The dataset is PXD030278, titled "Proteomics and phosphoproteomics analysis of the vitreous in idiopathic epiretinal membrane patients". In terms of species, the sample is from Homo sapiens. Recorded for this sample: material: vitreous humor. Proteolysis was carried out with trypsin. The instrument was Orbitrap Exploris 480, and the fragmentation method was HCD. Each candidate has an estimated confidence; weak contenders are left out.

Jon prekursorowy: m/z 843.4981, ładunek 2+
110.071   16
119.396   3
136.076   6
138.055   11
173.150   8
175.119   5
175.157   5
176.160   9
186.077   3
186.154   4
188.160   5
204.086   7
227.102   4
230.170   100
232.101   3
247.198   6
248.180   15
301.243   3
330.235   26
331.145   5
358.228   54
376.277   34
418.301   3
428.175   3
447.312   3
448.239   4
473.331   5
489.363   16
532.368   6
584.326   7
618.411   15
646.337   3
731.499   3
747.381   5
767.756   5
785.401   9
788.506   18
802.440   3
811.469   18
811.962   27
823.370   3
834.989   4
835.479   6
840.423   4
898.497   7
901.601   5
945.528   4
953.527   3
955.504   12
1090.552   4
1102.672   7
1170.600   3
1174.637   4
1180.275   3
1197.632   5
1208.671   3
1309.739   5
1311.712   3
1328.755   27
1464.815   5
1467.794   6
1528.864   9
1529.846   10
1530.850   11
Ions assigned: y1 +K(tmt) at 376.277, y2 +I at 489.363, y3 +E at 618.411, y4 +I at 731.499, y5 +G at 788.506, y6 +L at 901.601, y8 +SN at 1102.672, y10 +PE at 1328.755, b1 +(tmt)-Q at 358.228, b3 +PE at 584.326, b5 +SN at 785.401, b6 +L at 898.497, b7 +G at 955.504, b9 +IE at 1197.632, y10-NH3 at 1311.712, a1 at 330.235, precursor-NH3^2 at 834.989, intact tag at 230.170
Best hit: (tmt)-QPESNLGIEIK(tmt) - 0.99
Modified residues: a TMT 6/10/11-plex tag on the N-terminus and a TMT 6/10/11-plex tag on K11
Cleavages seen: 8 of 10
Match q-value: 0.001
Order not shown by the fragments: P2-E3, S4-N5